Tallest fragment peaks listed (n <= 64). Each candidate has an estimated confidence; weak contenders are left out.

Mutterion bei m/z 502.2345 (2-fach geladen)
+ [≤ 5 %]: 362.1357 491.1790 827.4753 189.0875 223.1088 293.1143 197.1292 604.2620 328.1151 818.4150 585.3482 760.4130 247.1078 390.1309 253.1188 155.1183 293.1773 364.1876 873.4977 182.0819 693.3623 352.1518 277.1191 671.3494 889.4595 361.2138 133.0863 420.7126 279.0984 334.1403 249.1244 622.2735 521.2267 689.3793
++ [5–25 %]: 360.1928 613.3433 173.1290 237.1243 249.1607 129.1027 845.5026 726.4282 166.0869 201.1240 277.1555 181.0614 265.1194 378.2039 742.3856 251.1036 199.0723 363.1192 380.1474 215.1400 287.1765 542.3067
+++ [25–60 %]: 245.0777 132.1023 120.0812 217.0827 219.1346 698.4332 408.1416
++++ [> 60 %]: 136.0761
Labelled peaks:
y1 +L	132.10
y2 +S	219.13
b2 +DE	245.08
b3 +Y	408.14
b4 +L	521.23
b5 +T	622.27
y2-18	201.12
y3-18	364.19
b3-18	390.13
b5-18	604.26
a2	217.08
a3	380.15
int(LT-18)	197.13
int(LT)	215.14
int(YS-28)	223.11
int(TY-28)	237.12
int(TY-18)	247.11
int(YL-28)	249.16
int(YS)	251.10
int(TY)	265.12
int(YL)	277.16
int(EY)	293.11
int(TYS-18)	334.14
int(TYS)	352.15
int(YLT-18)	360.19
int(YLT)	378.20
immonium Y	136.08
Possible sequences:
1. DEYLTYSL, 99%
Theoretical neutral mass: 1002.4546 Da; Error: -0.1 ppm; Protein match: Guanylate-binding protein 1 (GBP1, P32455); Location: 199-206; Taxon: Homo sapiens; Order taken from the database: D1-E2

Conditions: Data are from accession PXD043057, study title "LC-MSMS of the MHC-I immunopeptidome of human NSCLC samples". The sample analysed here came from Homo sapiens. Sample details: material: lung tumor tissue; clinical group: non-small cell lung carcinoma; extract: MHC class I immunoprecipitation (W6/32), eluted peptides. Proteolytic digestion was not part of the sample preparation. Instrument = orbitrap.